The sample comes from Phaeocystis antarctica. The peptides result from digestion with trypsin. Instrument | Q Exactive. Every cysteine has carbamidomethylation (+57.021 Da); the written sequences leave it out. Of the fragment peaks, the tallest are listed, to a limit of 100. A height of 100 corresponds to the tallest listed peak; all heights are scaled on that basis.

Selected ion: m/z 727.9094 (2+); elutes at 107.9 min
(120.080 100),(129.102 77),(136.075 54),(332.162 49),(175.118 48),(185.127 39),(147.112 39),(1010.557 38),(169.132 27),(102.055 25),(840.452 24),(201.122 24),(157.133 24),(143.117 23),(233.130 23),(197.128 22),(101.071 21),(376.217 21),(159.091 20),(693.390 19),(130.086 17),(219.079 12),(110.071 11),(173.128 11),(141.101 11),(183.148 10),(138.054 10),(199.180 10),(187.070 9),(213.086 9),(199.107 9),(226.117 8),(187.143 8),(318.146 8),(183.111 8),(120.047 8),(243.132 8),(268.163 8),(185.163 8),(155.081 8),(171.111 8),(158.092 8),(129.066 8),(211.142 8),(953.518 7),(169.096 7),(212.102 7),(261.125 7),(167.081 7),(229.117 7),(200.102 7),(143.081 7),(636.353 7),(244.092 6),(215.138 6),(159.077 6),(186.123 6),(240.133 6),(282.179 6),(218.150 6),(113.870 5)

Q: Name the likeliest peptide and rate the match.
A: LAM(+15.99)IGLFGFLSAAK
Confidence: firm

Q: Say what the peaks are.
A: {"147.112": "y1+", "218.150": "y2+", "376.217": "y4+", "693.390": "y7+", "840.452": "y8+", "1010.557": "y10+", "185.127": "b2+", "332.162": "b3+", "129.102": "y1-H2O+", "130.086": "y1-NH3+", "201.122": "y2-NH3+", "268.163": "b3-CH4SO+", "157.133": "a2+", "318.146": "int. M(+15.99)IG", "120.080": "imm. F"}

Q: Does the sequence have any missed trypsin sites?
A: Zero.